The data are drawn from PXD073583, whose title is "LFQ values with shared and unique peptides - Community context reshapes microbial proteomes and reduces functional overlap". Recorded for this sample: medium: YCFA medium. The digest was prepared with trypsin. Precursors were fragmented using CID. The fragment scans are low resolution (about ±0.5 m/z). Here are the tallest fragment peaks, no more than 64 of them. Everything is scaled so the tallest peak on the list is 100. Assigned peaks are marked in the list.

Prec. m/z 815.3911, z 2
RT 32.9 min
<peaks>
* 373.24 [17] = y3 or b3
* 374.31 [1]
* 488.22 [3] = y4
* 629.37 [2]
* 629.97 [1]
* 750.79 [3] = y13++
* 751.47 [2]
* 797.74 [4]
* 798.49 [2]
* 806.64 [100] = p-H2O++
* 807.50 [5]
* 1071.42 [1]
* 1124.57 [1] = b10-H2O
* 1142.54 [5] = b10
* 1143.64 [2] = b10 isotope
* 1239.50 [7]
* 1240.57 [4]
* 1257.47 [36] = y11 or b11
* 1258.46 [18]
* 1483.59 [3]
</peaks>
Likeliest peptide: ENEVSALRNEDPEK
Estimated confidence: very strong, 99%
Formula: C66H108N20O28
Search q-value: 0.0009
From protein: Leucyl aminopeptidase (Aminopeptidase T) (SAMN02745229_00281, A0A1M5QEV9)
Residues: 600-613
Stretches of unproven order: N2-E10, D11-K14